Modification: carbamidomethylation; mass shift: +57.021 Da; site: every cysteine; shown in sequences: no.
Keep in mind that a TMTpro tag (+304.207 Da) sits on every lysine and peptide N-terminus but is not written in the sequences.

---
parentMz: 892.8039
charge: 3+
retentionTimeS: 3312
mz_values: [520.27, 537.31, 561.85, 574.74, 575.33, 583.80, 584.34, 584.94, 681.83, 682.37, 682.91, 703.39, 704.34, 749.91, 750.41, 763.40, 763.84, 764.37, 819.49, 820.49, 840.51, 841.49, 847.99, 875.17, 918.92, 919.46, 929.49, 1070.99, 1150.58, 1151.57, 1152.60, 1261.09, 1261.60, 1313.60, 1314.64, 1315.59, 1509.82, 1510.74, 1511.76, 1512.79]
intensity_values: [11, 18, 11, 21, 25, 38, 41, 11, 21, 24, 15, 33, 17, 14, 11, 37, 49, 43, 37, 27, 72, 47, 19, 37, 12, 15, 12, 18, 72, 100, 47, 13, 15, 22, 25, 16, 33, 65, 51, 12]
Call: AAGGAAHPTQ(deam)PVYPAYPGQPPAPR (about even, 55%); AAGGAAHPTQPVYPAYPGQPPAPR picked at isotope +1 (less likely, 10%)
The 1 Da shift has two readings: isotope or deamidation.
Measured neutral mass: 2675.390 Da
Ions assigned, assuming the first:
- 537.31: y5
- 819.49: y8
- 1150.58: y11
- 1313.60: y12
- 1509.82: y14
- 918.92: y17^2+
- 1151.57: y23^2+
- 703.39: b6
- 840.51: b7
- 584.34: b10^2+
- 763.84: b13^2+
- 847.99: b15^2+
- 929.49: b16^2+
- 1070.99: b19^2+
- 520.27: y5-17 or b9^2+
- 682.37: b12^2+ or y19^3+
- 704.34: b6 isotope
- 841.49: b7 isotope

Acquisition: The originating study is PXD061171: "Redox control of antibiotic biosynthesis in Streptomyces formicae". The sample originates from Streptomyces formicae. Conditions of this sample: material: whole-cell biomass; medium: SFM agar; time: 5 days growth. Protein digestion was performed with trypsin. Precursors were fragmented using CID; instrument: Orbitrap Eclipse. Expect fragment mass errors of up to 0.5 m/z.